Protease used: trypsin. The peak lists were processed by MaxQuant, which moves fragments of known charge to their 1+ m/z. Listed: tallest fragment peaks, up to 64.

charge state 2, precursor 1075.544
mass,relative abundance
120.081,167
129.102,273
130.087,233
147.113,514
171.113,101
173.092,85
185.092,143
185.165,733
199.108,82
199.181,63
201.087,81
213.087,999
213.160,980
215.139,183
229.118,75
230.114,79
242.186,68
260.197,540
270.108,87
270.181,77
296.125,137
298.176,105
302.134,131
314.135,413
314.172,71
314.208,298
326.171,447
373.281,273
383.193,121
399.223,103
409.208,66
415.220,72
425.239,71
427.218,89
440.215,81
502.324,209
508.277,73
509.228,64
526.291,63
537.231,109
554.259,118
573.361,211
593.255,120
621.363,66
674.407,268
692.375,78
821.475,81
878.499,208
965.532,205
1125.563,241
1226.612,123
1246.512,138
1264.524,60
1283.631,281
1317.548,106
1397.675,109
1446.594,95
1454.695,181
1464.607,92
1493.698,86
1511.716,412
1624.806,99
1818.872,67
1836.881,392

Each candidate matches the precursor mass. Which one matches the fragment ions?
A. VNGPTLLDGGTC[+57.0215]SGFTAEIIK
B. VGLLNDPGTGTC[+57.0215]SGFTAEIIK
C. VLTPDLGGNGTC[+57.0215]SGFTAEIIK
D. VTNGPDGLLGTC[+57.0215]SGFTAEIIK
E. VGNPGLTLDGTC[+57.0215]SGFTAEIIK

Answer: C

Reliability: 99%
Fragment ions: 120.08: imm F, 129.10: y1-H2O, 130.09: y1-NH3, 147.11: y1, 171.11: LG internal, 173.09: TA internal, 185.09: PD-CO internal, 185.17: a2, 199.11: TP internal, 201.09: AE internal, 213.09: PD internal, 213.16: b2, 215.14: LT internal, 229.12: DL internal, 242.19: y2-H2O, 260.20: y2, 296.13: TPD-H2O internal, 302.13: TAE internal, 314.14: TPD internal, 314.17: AEI internal, 314.21: b3, 326.17: PDL internal, 373.28: y3, 383.19: PDLG internal, 415.22: TAEI internal, 427.22: LTPD internal, 440.22: PDLGG internal, 502.32: y4, 508.28: b5-H2O, 526.29: b5, 554.26: PDLGGN internal, 573.36: y5, 621.36: b6-H2O, 674.41: y6, 821.48: y7, 878.50: y8, 965.53: y9, 1125.56: y10, 1226.61: y11, 1283.63: y12, 1397.68: y13, 1454.70: y14, 1493.70: y15-H2O, 1511.72: y15, 1624.81: y16, 1818.87: y18-H2O, 1836.88: y18